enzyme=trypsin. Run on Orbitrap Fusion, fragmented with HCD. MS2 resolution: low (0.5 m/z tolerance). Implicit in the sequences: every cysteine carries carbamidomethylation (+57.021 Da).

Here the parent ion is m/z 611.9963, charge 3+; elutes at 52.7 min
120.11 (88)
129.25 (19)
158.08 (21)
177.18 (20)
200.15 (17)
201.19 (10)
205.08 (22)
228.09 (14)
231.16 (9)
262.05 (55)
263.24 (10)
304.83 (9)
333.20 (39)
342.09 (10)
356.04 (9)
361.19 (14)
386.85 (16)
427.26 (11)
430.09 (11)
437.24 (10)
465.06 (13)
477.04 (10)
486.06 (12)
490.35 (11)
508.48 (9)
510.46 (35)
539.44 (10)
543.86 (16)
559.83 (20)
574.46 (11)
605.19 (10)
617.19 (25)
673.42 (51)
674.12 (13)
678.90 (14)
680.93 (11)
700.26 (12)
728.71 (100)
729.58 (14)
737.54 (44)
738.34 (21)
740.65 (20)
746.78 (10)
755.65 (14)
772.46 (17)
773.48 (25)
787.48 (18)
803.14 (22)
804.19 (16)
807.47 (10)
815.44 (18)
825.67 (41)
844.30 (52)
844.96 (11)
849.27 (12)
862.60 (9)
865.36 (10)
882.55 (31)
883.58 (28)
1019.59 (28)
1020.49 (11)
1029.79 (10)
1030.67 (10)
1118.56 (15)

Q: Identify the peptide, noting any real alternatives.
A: FGGVQLNVHGPGQIGTPR
Probability: 0.99

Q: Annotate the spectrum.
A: y8 (825.67); y9 (882.55); y10 (1019.59); y10++ (510.46); y11 (1118.56); y11++ (559.83); y12++ (617.19); y13++ (673.42); y14++ (737.54); y17++ (844.30); b2 (205.08); b3 (262.05); b4 (361.19); b9++ (477.04); a2 (177.18); a4 (333.20); y7 or y14-H2O++ (728.71); b8 or y16++ (815.44); immonium F (120.11); y10 iso1 (1020.49)

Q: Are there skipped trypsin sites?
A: Missed cleavages: none.

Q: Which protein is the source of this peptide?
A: VOC family virulence protein (BK022_05110, A0A1S1P3E5), residues 61 to 78; number of other genes with the same peptide: 1.

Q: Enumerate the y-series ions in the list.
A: y8, y9, y10, y11, y12, y13, y14 and y17.

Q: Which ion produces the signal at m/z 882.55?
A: Assignment for m/z 882.55: y9, i.e. the last 9 residues (GPGQIGTPR), charge 1+.